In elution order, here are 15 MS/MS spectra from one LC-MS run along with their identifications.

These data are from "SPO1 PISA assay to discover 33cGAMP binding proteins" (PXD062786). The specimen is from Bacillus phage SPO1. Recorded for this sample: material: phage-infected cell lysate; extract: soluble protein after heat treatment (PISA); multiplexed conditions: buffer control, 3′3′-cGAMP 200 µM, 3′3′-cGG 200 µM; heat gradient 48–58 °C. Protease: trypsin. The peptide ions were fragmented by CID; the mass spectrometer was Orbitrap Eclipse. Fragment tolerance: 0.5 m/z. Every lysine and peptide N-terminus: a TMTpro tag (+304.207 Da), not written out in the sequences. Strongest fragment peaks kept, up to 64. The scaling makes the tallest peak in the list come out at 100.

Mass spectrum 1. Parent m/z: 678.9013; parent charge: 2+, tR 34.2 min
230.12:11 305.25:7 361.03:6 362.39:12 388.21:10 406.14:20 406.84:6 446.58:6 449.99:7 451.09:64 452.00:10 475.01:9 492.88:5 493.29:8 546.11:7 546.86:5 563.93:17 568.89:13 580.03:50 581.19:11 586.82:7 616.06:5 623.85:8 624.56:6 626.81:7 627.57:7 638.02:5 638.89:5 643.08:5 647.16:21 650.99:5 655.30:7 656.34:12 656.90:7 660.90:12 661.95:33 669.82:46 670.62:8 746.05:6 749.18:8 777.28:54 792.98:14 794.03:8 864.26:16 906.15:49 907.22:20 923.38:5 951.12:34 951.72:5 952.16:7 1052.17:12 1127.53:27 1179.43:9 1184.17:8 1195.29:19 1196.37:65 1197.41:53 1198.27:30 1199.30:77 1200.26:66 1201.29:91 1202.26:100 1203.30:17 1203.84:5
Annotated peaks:
  451.09 y1
  580.03 y2
  792.98 y4
  864.26 y5
  951.12 y6
  406.14 b1
  492.88 b2
  563.93 b3
  777.28 b5
  906.15 b6
  388.21 y4-18^2
  475.01 b2-18
  546.11 b3-18
  749.18 a5
  669.82 precursor-18^2
  452.00 y1+i
  581.19 y2+i
  794.03 y4+i
  907.22 b6+i
Putative peptide: TSANVEK [0.90]
Mods: only the fixed ones
Precursor error: -1.9 ppm
Cleavages seen: 5 of 6
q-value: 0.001
Neutral mass: 1355.788 Da

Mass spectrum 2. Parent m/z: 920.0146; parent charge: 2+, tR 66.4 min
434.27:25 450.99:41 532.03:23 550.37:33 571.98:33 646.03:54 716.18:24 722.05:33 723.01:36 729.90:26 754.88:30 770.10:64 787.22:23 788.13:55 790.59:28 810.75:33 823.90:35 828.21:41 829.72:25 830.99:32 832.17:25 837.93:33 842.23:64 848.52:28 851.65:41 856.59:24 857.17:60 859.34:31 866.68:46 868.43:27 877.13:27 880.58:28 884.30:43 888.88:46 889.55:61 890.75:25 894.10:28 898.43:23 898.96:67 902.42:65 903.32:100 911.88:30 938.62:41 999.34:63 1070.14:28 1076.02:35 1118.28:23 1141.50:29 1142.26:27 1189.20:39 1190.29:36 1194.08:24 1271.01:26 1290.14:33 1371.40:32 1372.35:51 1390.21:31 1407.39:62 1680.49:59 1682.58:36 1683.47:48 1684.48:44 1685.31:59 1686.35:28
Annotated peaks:
  450.99 y1
  550.37 y2
  722.05 y4
  434.27 b1
  770.10 b4
  532.03 y2-18
Putative peptide: EHQAAFEATVK [0.90]
Mods: only the fixed ones
Precursor error: -2.0 ppm
Cleavages seen: 5 of 10
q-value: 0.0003
Neutral mass: 1838.015 Da

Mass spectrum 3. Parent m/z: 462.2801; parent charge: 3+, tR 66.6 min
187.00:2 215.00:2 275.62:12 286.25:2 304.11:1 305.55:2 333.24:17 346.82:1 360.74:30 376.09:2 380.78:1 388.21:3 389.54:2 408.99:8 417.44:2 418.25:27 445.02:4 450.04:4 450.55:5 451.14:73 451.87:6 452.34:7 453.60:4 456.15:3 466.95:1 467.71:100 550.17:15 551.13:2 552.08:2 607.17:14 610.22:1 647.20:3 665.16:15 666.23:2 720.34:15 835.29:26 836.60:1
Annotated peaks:
  451.14 y1
  665.16 y3
  333.24 y3^2
  376.09 b1
  607.17 b4
  720.34 b5
  360.74 b5^2
  467.71 b7^2
  647.20 y3-18
  445.02 b2-18
  275.62 y2^2 or b3^2
  418.25 y5^2 or b6^2
  550.17 b3 or y2
  835.29 b6 or y5
  456.15 precursor-18^3
  666.23 y3+i
Putative peptide: ASSGIDVK [0.99]
Mods: only the fixed ones
Precursor error: -2.5 ppm
Cleavages seen: 4 of 7
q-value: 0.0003
Neutral mass: 1383.818 Da

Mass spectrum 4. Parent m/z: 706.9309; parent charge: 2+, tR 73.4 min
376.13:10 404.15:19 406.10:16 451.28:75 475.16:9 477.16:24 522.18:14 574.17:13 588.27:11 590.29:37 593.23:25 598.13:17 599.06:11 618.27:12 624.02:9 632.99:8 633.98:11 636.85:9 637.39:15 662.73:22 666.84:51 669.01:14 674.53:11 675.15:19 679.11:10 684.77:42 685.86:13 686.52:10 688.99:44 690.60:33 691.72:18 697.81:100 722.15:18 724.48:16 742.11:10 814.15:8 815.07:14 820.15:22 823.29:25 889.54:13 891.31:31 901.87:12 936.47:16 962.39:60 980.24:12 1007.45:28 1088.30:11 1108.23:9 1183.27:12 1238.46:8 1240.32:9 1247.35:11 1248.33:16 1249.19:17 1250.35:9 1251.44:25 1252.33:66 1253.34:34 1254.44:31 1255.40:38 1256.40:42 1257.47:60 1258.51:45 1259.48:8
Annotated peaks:
  451.28 y1
  522.18 y2
  593.23 y3
  722.15 y4
  823.29 y5
  936.47 y6
  1007.45 y7
  406.10 b1
  477.16 b2
  590.29 b3
  891.31 b6
  962.39 b7
  697.81 precursor-18^2
Putative peptide: TALTEAAK [0.99]
Mods: only the fixed ones
Precursor error: -4.2 ppm
Cleavages seen: 7 of 7
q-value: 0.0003
Neutral mass: 1411.847 Da

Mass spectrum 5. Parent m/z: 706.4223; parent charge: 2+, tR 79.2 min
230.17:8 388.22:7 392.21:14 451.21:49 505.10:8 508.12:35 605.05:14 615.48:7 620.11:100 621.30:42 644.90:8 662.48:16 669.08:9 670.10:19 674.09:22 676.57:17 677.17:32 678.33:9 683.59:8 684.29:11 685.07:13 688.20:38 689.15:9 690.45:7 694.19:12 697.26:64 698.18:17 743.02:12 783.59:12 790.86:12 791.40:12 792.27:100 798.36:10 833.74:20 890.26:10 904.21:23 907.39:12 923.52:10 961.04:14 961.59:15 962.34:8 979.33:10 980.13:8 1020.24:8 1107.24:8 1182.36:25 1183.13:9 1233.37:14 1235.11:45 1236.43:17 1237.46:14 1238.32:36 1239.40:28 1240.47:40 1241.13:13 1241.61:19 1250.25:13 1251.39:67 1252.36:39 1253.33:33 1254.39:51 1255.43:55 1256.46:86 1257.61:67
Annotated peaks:
  451.21 y1
  508.12 y2
  792.27 y5
  907.39 y6
  1020.24 y7
  392.21 b1
  505.10 b2
  620.11 b3
  677.17 b4
  791.40 b5
  904.21 b6
  890.26 y6-17
  697.26 precursor-18^2
  678.33 b4+i
Putative peptide: SLDGNLGK [0.99]
Mods: only the fixed ones
Precursor error: -1.9 ppm
Cleavages seen: 7 of 7
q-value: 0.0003
Neutral mass: 1410.830 Da

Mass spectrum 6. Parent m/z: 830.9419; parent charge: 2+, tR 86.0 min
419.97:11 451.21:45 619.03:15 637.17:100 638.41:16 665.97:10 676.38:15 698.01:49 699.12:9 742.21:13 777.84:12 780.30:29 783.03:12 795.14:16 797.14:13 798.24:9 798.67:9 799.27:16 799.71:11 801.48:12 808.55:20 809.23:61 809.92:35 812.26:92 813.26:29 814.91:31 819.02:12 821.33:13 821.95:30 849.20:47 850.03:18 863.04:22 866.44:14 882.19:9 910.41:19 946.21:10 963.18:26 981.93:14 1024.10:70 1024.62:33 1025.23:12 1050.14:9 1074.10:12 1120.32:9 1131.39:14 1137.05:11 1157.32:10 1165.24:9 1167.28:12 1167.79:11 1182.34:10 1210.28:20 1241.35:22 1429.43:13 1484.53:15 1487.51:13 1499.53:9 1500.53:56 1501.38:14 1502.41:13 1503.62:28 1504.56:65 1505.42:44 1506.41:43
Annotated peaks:
  451.21 y1
  637.17 y2
  849.20 y4
  963.18 y5
  698.01 b3
  812.26 b4
  1024.10 b6
  1210.28 b7
  946.21 y5-17
  795.14 b4-17
  619.03 y2-18 or y7-18^2
  821.95 precursor-18^2
  699.12 b3+i
  813.26 b4+i
  850.03 y4+i
Putative peptide: TYENPDWK [0.95]
Mods: only the fixed ones
Precursor error: -3.7 ppm
Cleavages seen: 4 of 7
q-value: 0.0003
Neutral mass: 1659.869 Da

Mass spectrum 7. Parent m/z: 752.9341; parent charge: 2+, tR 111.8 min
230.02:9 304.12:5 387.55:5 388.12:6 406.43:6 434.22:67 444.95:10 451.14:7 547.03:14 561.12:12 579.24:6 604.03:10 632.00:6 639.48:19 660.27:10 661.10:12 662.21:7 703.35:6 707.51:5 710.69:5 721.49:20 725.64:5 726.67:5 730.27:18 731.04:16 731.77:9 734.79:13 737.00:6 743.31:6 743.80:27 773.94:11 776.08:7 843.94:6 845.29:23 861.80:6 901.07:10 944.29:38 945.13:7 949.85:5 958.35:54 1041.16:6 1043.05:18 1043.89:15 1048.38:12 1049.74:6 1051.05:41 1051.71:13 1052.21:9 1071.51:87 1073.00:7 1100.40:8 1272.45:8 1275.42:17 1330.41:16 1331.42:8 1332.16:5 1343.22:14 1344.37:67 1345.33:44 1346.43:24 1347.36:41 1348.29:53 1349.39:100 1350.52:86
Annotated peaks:
  304.12 y2
  561.12 y5
  660.27 y6
  451.14 y9^2
  958.35 y10
  1071.51 y11
  434.22 b1
  547.03 b2
  604.03 b3
  661.10 b4
  845.29 b6
  944.29 b7
  1100.40 b9
  1330.41 b11
  388.12 y3-17
  444.95 y4-17
  743.80 precursor-18^2
  945.13 b7+i
  1331.42 b11+i
Putative peptide: ELGGLAVVGTER [0.99]
Mods: only the fixed ones
Precursor error: -3.0 ppm
Cleavages seen: 9 of 11
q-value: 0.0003
Neutral mass: 1503.854 Da

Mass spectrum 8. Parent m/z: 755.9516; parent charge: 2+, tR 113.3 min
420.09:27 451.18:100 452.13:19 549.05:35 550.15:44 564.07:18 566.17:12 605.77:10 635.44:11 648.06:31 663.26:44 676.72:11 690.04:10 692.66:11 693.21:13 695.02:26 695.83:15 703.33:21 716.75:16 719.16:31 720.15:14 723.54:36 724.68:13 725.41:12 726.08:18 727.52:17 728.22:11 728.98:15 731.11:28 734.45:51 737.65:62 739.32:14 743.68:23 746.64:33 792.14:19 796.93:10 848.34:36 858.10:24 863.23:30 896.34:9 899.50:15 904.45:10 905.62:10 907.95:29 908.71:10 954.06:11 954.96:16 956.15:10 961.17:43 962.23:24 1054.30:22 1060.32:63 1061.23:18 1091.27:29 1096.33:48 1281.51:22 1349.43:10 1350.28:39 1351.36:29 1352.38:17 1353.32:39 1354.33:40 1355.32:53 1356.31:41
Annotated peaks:
  451.18 y1
  550.15 y2
  663.26 y3
  792.14 y4
  863.23 y5
  1091.27 y7
  420.09 b1
  549.05 b2
  648.06 b3
  719.16 b4
  848.34 b5
  961.17 b6
  1060.32 b7
  746.64 precursor-18^2
  452.13 y1+i
  720.15 b4+i
  1061.23 b7+i
Putative peptide: DEVAELVK [0.99]
Mods: only the fixed ones
Precursor error: -0.9 ppm
Cleavages seen: 7 of 7
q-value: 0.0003
Neutral mass: 1509.889 Da

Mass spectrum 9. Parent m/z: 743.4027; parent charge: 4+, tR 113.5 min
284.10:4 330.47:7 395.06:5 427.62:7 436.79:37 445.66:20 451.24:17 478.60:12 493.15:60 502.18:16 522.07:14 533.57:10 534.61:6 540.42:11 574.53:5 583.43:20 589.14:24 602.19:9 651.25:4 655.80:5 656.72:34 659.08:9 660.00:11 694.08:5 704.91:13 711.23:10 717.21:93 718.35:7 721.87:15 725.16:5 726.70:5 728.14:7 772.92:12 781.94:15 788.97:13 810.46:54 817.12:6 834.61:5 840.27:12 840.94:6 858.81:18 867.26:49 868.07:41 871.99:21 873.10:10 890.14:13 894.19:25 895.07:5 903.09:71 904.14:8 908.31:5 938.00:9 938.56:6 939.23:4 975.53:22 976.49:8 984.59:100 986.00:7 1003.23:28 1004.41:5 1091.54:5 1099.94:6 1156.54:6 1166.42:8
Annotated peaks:
  451.24 y1
  522.07 y2
  659.08 y3
  717.21 y10^2
  781.94 y11^2
  810.46 y12^2
  540.42 y12^3
  867.26 y13^2
  903.09 y14^2
  602.19 y14^3
  984.59 y15^2
  656.72 y15^3
  1091.54 y17^2
  589.14 b3
  660.00 b4
  890.14 b6
  445.66 b6^2
  1003.23 b7
  502.18 b7^2
  1166.42 b8
  704.91 b11^2
  1004.41 b7+i
Putative peptide: GVQAETIYANGEPAHEILNHAK [0.99]
Mods: only the fixed ones
Precursor error: -1.3 ppm
Cleavages seen: 13 of 21
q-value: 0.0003
Neutral mass: 2969.582 Da

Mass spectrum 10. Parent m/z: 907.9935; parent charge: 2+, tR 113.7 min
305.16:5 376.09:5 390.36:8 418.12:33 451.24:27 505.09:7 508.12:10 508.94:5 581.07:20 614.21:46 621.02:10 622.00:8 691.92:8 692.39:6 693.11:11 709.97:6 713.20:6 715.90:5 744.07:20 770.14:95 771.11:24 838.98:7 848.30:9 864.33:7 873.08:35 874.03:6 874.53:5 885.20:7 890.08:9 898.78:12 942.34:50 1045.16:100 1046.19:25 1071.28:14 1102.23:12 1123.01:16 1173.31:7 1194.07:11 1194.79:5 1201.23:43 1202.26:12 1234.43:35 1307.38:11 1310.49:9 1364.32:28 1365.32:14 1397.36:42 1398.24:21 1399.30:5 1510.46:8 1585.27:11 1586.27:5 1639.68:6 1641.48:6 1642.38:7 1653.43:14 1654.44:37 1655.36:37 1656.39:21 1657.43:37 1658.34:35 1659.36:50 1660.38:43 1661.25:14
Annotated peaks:
  451.24 y1
  614.21 y2
  713.20 y3
  770.14 y4
  885.20 y5
  942.34 y6
  1071.28 y7
  1234.43 y8
  1397.36 y9
  418.12 b1
  581.07 b2
  744.07 b3
  873.08 b4
  1045.16 b6
  1102.23 b7
  1201.23 b8
  1364.32 b9
  1173.31 a8
  898.78 precursor-18^2
  771.11 y4+i
  874.03 b4+i
  1046.19 b6+i
  1202.26 b8+i
  1365.32 b9+i
  1398.24 y9+i
Putative peptide: LYYEGDGVYK [0.99]
Mods: only the fixed ones
Precursor error: -1.3 ppm
Cleavages seen: 9 of 9
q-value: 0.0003
Neutral mass: 1813.972 Da

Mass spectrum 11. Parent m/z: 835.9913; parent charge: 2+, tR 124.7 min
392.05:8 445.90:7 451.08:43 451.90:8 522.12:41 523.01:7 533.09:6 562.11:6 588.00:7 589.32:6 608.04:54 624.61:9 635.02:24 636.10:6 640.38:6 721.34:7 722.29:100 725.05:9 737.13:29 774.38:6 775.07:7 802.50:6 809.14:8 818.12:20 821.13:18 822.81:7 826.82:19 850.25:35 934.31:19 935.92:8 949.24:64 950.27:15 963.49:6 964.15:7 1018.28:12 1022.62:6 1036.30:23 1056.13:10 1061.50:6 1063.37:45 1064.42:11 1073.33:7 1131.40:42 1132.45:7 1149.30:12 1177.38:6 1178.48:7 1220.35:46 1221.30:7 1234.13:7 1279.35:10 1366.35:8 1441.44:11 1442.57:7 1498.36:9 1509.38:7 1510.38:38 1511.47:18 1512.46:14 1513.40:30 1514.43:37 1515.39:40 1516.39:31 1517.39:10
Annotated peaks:
  451.08 y1
  522.12 y2
  635.02 y3
  722.29 y4
  821.13 y5
  934.31 y6
  1063.37 y7
  1178.48 y8
  1279.35 y9
  392.05 b1
  608.04 b3
  737.13 b4
  850.25 b5
  949.24 b6
  1036.30 b7
  1149.30 b8
  1220.35 b9
  1018.28 b7-18
  1131.40 b8-18
  826.82 precursor-18^2
  451.90 y1+i
  523.01 y2+i
  636.10 y3+i
  950.27 b6+i
  1064.42 y7+i
  1132.45 b8-18+i
  1221.30 b9+i
Putative peptide: STDELVSLAK [0.99]
Mods: only the fixed ones
Precursor error: -4.0 ppm
Cleavages seen: 9 of 9
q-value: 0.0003
Neutral mass: 1669.968 Da

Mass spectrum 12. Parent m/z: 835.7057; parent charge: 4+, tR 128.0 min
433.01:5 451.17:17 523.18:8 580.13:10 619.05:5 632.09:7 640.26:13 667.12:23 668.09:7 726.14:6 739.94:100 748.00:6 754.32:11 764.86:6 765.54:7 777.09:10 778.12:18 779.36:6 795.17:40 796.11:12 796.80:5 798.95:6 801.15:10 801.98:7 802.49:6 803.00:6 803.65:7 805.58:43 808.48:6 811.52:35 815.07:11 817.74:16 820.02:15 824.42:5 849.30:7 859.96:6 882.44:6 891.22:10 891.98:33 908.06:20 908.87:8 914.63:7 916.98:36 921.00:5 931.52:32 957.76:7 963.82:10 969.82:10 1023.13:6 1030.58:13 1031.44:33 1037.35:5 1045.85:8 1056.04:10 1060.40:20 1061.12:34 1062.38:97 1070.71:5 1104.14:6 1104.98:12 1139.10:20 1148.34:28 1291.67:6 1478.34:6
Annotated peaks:
  451.17 y1
  580.13 y2
  667.12 y3
  795.17 y4
  523.18 y6^2
  640.26 y8^2
  754.32 y10^2
  931.52 y14^2
  969.82 y21^3
  433.01 b1
  619.05 b3
  748.00 b4
  739.94 b8^2
  916.98 b12^2
  1031.44 b14^2
  1104.98 b15^2
  1148.34 b16^2
  891.98 b19^3
  777.09 y4-18
  778.12 y4-17
  891.22 y5-17
  811.52 y11^2 or b17^3
  963.82 b21^3 or y21-18^3
  1139.10 b16-18^2 or y15-17^2
  668.09 y3+i
  796.11 y4+i
Putative peptide: QGEEQGLKPAADLDFSHIQSEK [0.99]
Mods: only the fixed ones
Precursor error: +0.3 ppm
Cleavages seen: 12 of 21
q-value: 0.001
Neutral mass: 3338.794 Da

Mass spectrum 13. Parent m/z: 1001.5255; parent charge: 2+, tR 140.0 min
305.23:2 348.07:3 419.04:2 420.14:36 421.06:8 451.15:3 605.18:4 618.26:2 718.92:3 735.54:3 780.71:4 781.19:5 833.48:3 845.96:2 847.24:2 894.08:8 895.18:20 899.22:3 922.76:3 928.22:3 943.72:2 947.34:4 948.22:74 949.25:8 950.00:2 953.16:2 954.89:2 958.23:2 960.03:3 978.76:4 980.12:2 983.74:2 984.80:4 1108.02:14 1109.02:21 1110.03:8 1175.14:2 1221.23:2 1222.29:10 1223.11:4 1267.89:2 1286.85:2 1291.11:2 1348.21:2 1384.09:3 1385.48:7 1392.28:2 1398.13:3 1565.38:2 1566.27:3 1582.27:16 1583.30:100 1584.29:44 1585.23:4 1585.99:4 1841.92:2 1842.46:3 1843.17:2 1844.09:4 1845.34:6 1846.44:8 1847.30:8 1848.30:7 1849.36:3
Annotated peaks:
  420.14 b1
  618.26 b3
  781.19 b4
  421.06 b1+i
Putative peptide: DPTYLPIYGSSELSR [0.85]
Mods: only the fixed ones
Precursor error: -0.8 ppm
Cleavages seen: 3 of 14
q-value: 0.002
Neutral mass: 2001.036 Da

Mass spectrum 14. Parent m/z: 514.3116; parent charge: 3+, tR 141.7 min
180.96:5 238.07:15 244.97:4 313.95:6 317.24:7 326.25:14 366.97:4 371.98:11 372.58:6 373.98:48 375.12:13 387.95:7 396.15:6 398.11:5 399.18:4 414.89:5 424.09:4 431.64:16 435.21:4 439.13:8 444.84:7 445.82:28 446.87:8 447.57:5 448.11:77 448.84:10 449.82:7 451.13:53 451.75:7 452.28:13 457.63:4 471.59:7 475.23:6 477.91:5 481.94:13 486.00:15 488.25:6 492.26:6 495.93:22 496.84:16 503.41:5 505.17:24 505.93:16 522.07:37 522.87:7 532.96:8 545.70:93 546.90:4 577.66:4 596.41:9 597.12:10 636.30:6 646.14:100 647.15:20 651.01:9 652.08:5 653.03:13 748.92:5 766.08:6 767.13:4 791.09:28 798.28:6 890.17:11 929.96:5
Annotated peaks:
  451.13 y1
  522.07 y2
  651.01 y3
  326.25 y3^2
  798.28 y4
  448.11 y5^2
  532.96 b2
  646.14 b3
  371.98 b4^2
  890.17 b5
  445.82 b5^2
  545.70 b7^2
  439.13 y5-18^2
  647.15 b3+i
Putative peptide: EVLPFEAK [0.98]
Mods: only the fixed ones
Precursor error: -1.8 ppm
Cleavages seen: 6 of 7
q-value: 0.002
Neutral mass: 1539.913 Da

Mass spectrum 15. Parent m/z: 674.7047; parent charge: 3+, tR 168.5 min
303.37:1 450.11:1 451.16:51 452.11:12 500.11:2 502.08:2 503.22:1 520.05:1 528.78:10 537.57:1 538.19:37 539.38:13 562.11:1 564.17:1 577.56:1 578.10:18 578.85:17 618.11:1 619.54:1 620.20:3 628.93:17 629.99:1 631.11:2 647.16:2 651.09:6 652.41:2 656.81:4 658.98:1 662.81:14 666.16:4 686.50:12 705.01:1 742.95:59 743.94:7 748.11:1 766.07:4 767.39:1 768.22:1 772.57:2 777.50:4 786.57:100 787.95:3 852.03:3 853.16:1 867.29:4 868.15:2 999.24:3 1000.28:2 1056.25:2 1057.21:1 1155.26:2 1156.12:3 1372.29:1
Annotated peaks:
  451.16 y1
  538.19 y2
  651.09 y3
  766.07 y4
  867.29 y5
  852.03 b5
  999.24 b6
  528.78 b7^2
  1155.26 b8
  578.10 b8^2
  628.93 b9^2
  686.50 b10^2
  742.95 b11^2
  786.57 b12^2
  452.11 y1+i
  539.38 y2+i
  853.16 b5+i
  868.15 y5+i
Putative peptide: AAEEFFGVTDLSK [0.99]
Mods: only the fixed ones
Precursor error: -2.2 ppm
Cleavages seen: 8 of 12
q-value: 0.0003
Neutral mass: 2021.092 Da